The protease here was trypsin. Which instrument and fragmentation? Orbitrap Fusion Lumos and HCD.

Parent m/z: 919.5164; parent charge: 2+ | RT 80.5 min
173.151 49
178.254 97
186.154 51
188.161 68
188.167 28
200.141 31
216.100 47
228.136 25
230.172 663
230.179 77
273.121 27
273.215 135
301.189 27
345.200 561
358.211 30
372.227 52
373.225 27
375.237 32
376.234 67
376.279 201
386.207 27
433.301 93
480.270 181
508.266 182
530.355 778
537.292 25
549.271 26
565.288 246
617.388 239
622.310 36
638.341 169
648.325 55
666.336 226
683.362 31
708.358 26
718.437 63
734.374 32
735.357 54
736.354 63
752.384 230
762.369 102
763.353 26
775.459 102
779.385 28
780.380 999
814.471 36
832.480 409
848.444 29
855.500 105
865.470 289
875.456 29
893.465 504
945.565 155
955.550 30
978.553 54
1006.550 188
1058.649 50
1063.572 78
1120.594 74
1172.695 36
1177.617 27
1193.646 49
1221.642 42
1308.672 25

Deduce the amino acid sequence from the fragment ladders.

Converting the precursor at m/z 919.5164 (2+) to neutral mass gives 1837.018 Da.

y series | from C-terminus | start H2O + H+ (19.018):
y1 376.279: +357.261 = K(+229.16)
y2 433.301: +57.022 = G
y3 530.355: +97.054 = P
y4 617.388: +87.033 = S
y5 718.437: +101.049 = T
y6 775.459: +57.022 = G
y7 832.480: +57.021 = G
y8 945.565: +113.085 = L/I
y9 1058.649: +113.084 = L/I
y10 1172.695: +114.046 = N
From the end of the y ladder to the whole peptide (MH+): 665.33 = a gap that this step does not resolve

b ladder (N-terminus first), start = proton (1.007):
b1 345.200: +344.193 = D with the terminal +229.16
b2 508.266: +163.066 = Y
b3 565.288: +57.022 = G
b4 666.336: +101.048 = T
b5 780.380: +114.044 = N
b6 893.465: +113.085 = L/I
b7 1006.550: +113.085 = L/I
b8 1063.572: +57.022 = G
b9 1120.594: +57.022 = G
b10 1221.642: +101.048 = T
b11 1308.672: +87.030 = S
Remainder from the last b ion to MH+ minus water: 511.34 = a gap that this step does not resolve

Matched peptide: (tmt)-DYGTNLIGGTSPGK(tmt). Calculated mass: 1836.999 Da. Note that the steps do not separate L from I.

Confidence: secure
Marked peaks: int. NL-CO = 200.141, int. TN = 216.100, int. NL = 228.136, cleaved tag = 230.172, int. GTN = 273.121, b1 = 345.200, y1 = 376.279, int. GTNL = 386.207, y2 = 433.301, a2 = 480.270, b2 = 508.266, y3 = 530.355, a3 = 537.292, b3 = 565.288, y4 = 617.388, a4 = 638.341, b4-H2O = 648.325, b4 = 666.336, y5 = 718.437, a5 = 752.384, b5-H2O = 762.369, b5-NH3 = 763.353, y6 = 775.459, b5 = 780.380, y7-H2O = 814.471, y7 = 832.480, a6 = 865.470, b6-H2O = 875.456, b6 = 893.465, y8 = 945.565, a7 = 978.553, b7 = 1006.550, y9 = 1058.649, b8 = 1063.572, b9 = 1120.594, y10 = 1172.695, a10 = 1193.646, b10 = 1221.642, b11 = 1308.672